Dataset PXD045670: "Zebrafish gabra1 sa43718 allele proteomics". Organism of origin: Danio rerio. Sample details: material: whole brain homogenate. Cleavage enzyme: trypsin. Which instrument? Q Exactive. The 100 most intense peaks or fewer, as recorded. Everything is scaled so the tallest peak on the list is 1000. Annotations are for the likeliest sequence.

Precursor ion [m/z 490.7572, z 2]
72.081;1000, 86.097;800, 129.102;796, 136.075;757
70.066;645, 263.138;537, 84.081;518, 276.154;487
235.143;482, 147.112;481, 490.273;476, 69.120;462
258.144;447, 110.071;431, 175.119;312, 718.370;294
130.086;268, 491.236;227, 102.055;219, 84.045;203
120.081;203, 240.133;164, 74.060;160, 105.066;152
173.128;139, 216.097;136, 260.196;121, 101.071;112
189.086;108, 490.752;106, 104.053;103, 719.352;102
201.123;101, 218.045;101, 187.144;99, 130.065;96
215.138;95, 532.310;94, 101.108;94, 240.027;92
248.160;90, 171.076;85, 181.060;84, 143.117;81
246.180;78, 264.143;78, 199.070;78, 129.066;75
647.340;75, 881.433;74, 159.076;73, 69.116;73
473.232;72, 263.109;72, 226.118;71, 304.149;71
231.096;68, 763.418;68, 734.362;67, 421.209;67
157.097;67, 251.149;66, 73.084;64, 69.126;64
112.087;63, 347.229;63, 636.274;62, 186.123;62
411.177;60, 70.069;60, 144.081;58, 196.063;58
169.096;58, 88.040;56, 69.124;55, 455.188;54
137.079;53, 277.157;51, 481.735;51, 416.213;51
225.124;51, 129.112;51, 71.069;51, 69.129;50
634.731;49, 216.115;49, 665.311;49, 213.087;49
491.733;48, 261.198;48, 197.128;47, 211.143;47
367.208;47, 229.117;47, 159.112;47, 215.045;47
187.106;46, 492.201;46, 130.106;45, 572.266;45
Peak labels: 147.112 (y1 +K), 246.180 (y2 +V), 347.229 (y3 +T), 532.310 (y5 +AN), 647.340 (y6 +D), 718.370 (y7 +A), 881.433 (y8 +Y), 263.138 (b2 +VY), 129.102 (y1-H2O), 130.086 (y1-NH3), 258.144 (y5-NH3++), 235.143 (a2), 490.752 (prec++), 72.081 (imm. V), 74.060 (imm. T), 84.081 (imm. K-NH3), 88.040 (imm. D), 101.108 (imm. K), 136.075 (imm. Y), 73.084 (imm. V M+1), 137.079 (imm. Y M+1), 264.143 (b2 M+1)
Candidate peptides:
- VYADANTVK	99%
Modified residues: none; Monoisotopic mass: 979.4975 Da; Error: +2.4 ppm; Share of listed intensity explained: 41%; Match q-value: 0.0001; Protein: non-specific serine/threonine protein kinase (csnk2a2a, Q90457); Taxon: Danio rerio; Precursor neutral mass: 979.500 Da; Order taken from the database: A5-N6